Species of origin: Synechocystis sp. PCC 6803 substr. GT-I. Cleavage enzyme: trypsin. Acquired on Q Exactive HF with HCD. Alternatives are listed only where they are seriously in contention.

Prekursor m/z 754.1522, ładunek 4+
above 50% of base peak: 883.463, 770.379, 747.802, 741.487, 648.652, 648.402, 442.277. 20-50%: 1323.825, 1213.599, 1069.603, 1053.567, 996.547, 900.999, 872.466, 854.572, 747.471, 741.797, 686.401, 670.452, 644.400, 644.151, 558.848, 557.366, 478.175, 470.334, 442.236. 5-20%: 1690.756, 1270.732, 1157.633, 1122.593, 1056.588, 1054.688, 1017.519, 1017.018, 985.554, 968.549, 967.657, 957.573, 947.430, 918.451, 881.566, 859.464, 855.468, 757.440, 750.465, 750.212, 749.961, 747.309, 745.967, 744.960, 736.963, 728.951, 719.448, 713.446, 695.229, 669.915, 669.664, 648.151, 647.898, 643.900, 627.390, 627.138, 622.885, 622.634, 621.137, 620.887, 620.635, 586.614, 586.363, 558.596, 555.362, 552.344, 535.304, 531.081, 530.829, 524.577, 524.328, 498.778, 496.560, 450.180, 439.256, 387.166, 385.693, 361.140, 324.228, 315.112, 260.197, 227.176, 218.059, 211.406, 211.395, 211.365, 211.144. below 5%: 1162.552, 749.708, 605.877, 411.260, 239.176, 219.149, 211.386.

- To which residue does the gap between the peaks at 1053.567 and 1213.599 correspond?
  The residue matching the gap of 160.032 is cysteine (C) with carbamidomethylation, residue mass 160.031.

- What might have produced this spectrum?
  DAIRDAQLIGC[Carbamidomethyl]PGC[Carbamidomethyl]YPTASLLALSPLLK [very strong, 99%]

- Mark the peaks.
  y2	260.20
GC[Carbamidomethyl]P internal	315.11
PLL internal	324.23
b7(2+)	385.69
LSPL internal	411.26
b8(2+)	442.24
y4	470.33
PGC[Carbamidomethyl]Y internal	478.18
b9(2+)	498.78
y5	557.37
y6	670.45
y7	741.49
b7	770.38
y8	854.57
a8	855.47
b8	883.46
y17(2+)	901.00
y9	967.66
a9	968.55
b9	996.55
b10	1053.57
y10	1054.69
b11	1213.60
y13	1323.83
b15	1690.76

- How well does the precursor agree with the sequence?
  Using the theoretical m/z of 754.1517, one obtains an error of +0.7 ppm.

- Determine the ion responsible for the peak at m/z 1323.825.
  Identity of m/z 1323.825: y13 - the last 13 residues (PTASLLALSPLLK), charge 1+.